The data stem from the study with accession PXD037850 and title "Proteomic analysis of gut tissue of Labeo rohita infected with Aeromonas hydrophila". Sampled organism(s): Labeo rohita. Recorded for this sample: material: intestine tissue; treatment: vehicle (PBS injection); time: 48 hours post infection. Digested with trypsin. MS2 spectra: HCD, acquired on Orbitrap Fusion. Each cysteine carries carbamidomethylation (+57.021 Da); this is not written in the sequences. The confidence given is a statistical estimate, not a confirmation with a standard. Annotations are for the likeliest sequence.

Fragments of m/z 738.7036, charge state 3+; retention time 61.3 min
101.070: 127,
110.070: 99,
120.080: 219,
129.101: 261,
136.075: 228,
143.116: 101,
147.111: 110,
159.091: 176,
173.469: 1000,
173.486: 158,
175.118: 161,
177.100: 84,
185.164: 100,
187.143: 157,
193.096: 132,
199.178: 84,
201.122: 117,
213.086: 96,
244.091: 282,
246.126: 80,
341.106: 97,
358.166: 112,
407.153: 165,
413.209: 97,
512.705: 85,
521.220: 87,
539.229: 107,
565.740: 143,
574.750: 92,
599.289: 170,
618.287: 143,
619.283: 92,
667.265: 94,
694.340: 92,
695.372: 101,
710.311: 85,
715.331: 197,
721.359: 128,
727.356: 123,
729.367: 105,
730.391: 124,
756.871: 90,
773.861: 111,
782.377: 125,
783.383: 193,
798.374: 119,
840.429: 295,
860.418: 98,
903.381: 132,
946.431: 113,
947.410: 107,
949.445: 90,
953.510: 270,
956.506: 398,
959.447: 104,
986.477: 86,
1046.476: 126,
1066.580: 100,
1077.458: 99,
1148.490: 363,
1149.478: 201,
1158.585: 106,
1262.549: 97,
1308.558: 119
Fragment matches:
* 1148.490 = b11
* 840.429 = y6
* 953.510 = y7
* 129.101 = y1-H2O
* 120.080 = imm F
* 159.091 = imm W
* 599.289 = y4
* 565.740 = b11-H2O^2
* 903.381 = b8
* 101.070 = imm Q
* 727.356 = y5
* 147.111 = y1
* 539.229 = b10^2
* 1066.580 = y8
* 110.070 = imm H
* 1077.458 = b10
* 413.209 = y3
* 574.750 = b11^2
* 710.311 = y5-NH3
* 177.100 = a2
Peptide call: GFERPSDNSSAILLQWHEK
Confidence in the match: almost certain, 99%
Chemical formula: C98H148N28O31
Intensity explained: 32%
Bonds covered: 9 of 18
Protein match: Influenza virus NS1A-binding-like protein (ROHU_035320, A0A498LLR3)
Location: 76-94
Observed mass: 2213.089 Da